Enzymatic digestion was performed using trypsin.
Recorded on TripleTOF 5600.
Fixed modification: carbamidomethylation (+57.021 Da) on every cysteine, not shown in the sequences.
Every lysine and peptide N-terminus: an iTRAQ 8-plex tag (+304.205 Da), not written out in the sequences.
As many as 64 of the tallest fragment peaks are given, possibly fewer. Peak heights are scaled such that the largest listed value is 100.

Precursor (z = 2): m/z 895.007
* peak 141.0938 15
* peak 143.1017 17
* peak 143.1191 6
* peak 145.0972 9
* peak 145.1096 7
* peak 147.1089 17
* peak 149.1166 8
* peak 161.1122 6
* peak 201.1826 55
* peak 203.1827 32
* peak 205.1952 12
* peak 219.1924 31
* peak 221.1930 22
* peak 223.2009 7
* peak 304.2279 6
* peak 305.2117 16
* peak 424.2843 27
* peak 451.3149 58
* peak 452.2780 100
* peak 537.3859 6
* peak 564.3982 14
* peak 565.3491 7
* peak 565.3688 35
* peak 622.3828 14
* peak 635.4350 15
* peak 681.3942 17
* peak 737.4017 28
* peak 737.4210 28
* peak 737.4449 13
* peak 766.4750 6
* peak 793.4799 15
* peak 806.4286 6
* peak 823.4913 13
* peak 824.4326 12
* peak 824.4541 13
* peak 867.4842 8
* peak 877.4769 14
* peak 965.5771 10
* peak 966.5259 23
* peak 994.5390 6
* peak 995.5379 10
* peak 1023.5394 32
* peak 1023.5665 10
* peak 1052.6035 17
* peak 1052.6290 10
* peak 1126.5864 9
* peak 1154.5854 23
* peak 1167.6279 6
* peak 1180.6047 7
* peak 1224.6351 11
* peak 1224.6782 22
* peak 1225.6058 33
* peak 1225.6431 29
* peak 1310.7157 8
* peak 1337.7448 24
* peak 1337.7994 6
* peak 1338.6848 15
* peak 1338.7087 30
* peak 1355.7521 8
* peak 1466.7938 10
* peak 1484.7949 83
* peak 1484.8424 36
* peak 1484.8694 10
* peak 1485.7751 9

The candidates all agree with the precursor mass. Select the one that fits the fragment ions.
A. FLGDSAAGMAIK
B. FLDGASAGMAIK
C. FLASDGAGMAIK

A

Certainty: 99%
Peak assignments: y1 at 451.3149, y2 at 564.3982, y3 at 635.4350, y4 at 766.4750, y5 at 823.4913, y7 at 965.5771, y8 at 1052.6035, y9 at 1167.6279, y10 at 1224.6351, y11 at 1337.7448, b1 at 452.2780, b2 at 565.3688, b3 at 622.3828, b4 at 737.4210, b5 at 824.4541, b7 at 966.5259, b8 at 1023.5394, b9 at 1154.5854, b10 at 1225.6058, b11 at 1338.7087, b5-H2O at 806.4286, b6-H2O at 877.4769, a1 at 424.2843, a8 at 995.5379, a9 at 1126.5864, whole tag at 305.2117